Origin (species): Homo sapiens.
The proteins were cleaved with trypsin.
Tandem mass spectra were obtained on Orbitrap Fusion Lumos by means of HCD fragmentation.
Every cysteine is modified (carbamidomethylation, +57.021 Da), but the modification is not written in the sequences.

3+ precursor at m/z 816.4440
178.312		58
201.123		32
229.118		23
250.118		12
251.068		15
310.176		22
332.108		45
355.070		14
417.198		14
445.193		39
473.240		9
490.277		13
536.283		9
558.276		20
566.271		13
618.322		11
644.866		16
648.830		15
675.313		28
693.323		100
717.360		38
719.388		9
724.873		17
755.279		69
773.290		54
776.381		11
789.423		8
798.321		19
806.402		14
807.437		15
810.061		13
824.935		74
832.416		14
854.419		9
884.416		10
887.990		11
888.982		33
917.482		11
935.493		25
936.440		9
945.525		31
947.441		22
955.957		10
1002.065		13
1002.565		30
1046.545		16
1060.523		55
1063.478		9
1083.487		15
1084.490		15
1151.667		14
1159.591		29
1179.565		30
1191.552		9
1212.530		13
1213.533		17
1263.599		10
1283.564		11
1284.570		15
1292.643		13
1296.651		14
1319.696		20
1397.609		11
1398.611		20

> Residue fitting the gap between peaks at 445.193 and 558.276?
The residue mass of leucine or isoleucine (L/I) is 113.084, which matches the gap of 113.083.

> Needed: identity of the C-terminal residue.
K, lysine.

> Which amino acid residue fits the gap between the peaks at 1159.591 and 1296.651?
With a residue mass of 137.059, histidine (H) matches the gap of 137.060.

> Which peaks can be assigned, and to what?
{"b3": 332.108, "a4": 417.198, "b4": 445.193, "PGVVH internal": 490.277, "b5": 558.276, "y5": 618.322, "b12++": 644.866, "y11++": 648.830, "y15++": 824.935, "y7": 832.416, "y16++": 888.982, "y17++": 945.525, "y8": 947.441, "y18++": 1002.065, "y18++ iso1": 1002.565, "y9": 1060.523, "b11": 1151.667, "y10": 1159.591, "y11": 1296.651}

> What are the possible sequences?
TDDLILKPGVVHVIDVDRGEEK
Conf.: very strong, 99%
Other possibilities: none found

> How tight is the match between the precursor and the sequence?
Calc. m/z 816.4429, error +1.4 ppm.

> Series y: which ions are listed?
y5, y7, y8, y9, y10, y11, y15, y16, y17 and y18.